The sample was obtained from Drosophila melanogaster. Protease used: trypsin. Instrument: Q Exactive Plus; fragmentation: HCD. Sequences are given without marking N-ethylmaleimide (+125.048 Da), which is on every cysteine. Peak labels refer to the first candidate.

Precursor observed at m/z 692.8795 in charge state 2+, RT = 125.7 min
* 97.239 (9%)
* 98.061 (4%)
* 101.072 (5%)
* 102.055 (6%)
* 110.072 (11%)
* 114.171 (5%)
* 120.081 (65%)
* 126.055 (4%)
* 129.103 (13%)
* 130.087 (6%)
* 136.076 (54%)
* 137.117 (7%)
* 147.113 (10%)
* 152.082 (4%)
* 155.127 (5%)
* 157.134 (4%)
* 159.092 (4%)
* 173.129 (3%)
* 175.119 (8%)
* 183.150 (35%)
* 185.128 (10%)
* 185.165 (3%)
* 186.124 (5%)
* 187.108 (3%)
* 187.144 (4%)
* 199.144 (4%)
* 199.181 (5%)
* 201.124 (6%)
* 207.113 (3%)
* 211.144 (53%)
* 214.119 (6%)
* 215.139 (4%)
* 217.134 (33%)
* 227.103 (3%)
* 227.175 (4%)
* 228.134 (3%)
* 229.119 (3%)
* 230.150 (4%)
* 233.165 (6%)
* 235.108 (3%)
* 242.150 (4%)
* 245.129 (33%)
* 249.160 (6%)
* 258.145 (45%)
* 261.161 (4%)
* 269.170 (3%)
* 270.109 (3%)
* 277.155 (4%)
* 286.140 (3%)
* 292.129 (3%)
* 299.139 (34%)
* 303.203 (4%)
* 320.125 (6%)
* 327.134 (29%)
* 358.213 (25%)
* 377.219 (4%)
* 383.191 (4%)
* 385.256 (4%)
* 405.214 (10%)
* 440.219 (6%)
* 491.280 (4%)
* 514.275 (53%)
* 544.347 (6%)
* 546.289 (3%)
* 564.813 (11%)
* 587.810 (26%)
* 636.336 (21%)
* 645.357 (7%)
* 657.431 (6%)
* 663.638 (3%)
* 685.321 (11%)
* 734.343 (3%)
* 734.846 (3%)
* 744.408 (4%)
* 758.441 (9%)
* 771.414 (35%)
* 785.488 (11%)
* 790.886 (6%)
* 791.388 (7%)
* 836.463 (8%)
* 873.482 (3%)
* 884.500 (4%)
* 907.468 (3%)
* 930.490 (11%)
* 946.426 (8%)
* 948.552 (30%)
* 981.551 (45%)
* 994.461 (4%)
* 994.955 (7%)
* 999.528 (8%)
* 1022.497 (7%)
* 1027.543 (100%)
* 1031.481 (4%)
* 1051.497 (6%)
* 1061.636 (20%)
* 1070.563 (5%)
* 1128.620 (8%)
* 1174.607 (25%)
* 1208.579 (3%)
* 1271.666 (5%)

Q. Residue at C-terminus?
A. R, that is, arginine.

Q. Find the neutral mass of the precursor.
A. Neutral mass = 2 × (m/z − 1.00728) = 1383.744 Da.

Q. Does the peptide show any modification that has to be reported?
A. No, nothing to report.

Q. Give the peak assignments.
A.
| m/z | ion |
|---|---|
| 175.119 | y(1) |
| 546.289 | y(4) |
| 645.357 | y(5) |
| 758.441 | y(6) |
| 930.490 | y(8) |
| 1027.543 | y(9) |
| 514.275 | y(9) 2+ |
| 1174.607 | y(10) |
| 587.810 | y(10) 2+ |
| 1271.666 | y(11) |
| 636.336 | y(11) 2+ |
| 211.144 | b(2) |
| 358.213 | b(3) |
| 183.150 | a(2) |
| 270.109 | int(PGD) |
| 286.140 | int(GDI) |
| 383.191 | int(PGDI) |
| 102.055 | imm. E |
| 120.081 | imm. F |

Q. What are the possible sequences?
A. IPFPGDIVEIER
Confidence: 0.99

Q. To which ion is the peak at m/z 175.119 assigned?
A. It is y(1) at m/z 175.119: the last residue (R), charge 1+.

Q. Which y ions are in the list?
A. y1, y4, y5, y6, y8, y9, y10 and y11.